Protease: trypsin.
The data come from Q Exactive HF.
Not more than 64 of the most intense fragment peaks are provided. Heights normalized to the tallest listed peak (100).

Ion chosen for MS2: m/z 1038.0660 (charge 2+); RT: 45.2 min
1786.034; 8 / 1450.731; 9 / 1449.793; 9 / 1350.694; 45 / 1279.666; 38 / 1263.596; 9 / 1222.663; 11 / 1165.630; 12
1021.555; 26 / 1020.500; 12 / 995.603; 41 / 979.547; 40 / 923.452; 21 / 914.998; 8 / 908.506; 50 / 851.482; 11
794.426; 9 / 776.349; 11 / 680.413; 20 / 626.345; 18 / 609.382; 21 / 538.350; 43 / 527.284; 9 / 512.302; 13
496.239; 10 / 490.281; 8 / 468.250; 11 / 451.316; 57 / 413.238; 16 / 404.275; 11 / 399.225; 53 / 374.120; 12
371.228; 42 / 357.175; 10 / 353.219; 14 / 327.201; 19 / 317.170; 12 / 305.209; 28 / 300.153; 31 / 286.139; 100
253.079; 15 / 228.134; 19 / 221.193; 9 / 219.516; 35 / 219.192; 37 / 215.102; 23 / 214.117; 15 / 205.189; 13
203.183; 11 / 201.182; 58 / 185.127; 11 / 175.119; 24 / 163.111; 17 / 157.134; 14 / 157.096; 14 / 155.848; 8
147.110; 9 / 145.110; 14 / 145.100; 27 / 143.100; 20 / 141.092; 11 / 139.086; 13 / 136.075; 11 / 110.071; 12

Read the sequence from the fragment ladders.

The precursor m/z of 1038.0660 at charge 2+ translates to a neutral mass of 2074.117 Da.

y-ion ladder, read starting at the C-terminus, from H2O plus a proton (19.018):
y1 451.316: +432.298 = K(+304.21)
y2 538.350: +87.034 = S
y3 609.382: +71.032 = A
y4 680.413: +71.031 = A
y6 851.482: +171.069 = a gap, perhaps G + N
y7 908.506: +57.024 = G
y8 979.547: +71.041 = A
y9 1165.630: +186.083 = W
y10 1222.663: +57.033 = G
y11 1279.666: +57.003 = G
y12 1350.694: +71.028 = A
Subtract the last y ion from the whole peptide (MH+): 724.43 = an unread stretch

Reading the b ions from the N-terminus, with a proton (1.007) as the start:
b2 215.102: +214.095 = a gap, perhaps D + V
b3 286.139: +71.037 = A
b4 399.225: +113.086 = L/I
b5 512.302: +113.077 = L/I
b6 626.345: +114.043 = N

From b 626.345, y 1350.694 and the neutral mass: 99.09 = V

So far the sequence reads <gap 214.095>ALLNVAGGWAG<gap 171.069>AASK[iTRAQ8plex], with masses in place of the unread parts. I and L are not distinguished.

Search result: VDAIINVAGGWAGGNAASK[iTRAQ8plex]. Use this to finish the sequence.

214.095: VD, 214.095 by calculation
171.069: GN, 171.064 by calculation
Total: 2074.111 Da calculated, 2074.117 Da from the precursor.

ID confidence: confident
Peak assignments: 286.14: b3, 451.32: y1, 399.23: b4, 908.51: y7, 1350.69: y12, 538.35: y2, 371.23: a4, 979.55: y8, 1279.67: y11, 300.15: internal DAI, 305.21: cleaved tag, 215.10: b2, 609.38: y3, 680.41: y4, 228.13: internal IN, 327.20: internal INV, 626.35: b6, 413.24: internal DAII, 214.12: internal NV, 157.13: internal AI-CO, 512.30: b5, 1165.63: y9, 185.13: internal AI, 1222.66: y10, 851.48: y6, 1449.79: y13